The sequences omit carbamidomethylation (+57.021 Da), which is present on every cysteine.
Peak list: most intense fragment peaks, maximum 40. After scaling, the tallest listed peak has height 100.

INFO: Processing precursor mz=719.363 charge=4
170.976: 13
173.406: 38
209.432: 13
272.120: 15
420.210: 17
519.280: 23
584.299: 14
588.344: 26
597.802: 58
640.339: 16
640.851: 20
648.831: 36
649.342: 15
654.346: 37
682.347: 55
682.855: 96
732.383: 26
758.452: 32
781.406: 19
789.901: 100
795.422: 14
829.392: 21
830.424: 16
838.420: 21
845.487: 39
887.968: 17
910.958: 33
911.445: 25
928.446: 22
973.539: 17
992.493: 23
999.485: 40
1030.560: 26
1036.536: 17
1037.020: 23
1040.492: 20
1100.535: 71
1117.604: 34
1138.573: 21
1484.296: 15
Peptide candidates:
#1 VTHTLHVDSFGLGVDPVTGM[Oxidation]LYVTN[Deamidated]GK (fairly confident, 85%)
Mods: oxidation on M20 and deamidation on N25
Theoretical neutral mass: 2873.4269 Da
Backbone bonds with an ion: 11 of 26
Peak identities: [(789.901, "b15^2"), (682.855, "b13^2"), (1100.535, "y10"), (597.802, "b11^2"), (682.347, "y6"), (999.485, "y9"), (654.346, "b12^2"), (648.831, "y12^2"), (732.383, "b14^2"), (519.280, "y5"), (1036.536, "y10-64"), (420.210, "y4"), (887.968, "b17^2"), (795.422, "y7")]

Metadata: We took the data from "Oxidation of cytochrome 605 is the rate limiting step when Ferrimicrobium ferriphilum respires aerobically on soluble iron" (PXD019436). Material from Ferrimicrobium acidiphilum DSM 19497 was analysed. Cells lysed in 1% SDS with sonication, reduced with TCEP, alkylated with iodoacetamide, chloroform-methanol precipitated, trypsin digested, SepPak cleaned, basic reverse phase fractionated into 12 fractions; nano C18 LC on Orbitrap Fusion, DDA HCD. Conditions of this sample: strain: DSM 19497; material: cells. Proteins were proteolysed with trypsin. The measurements used Orbitrap Fusion as the mass spectrometer and HCD for fragmentation.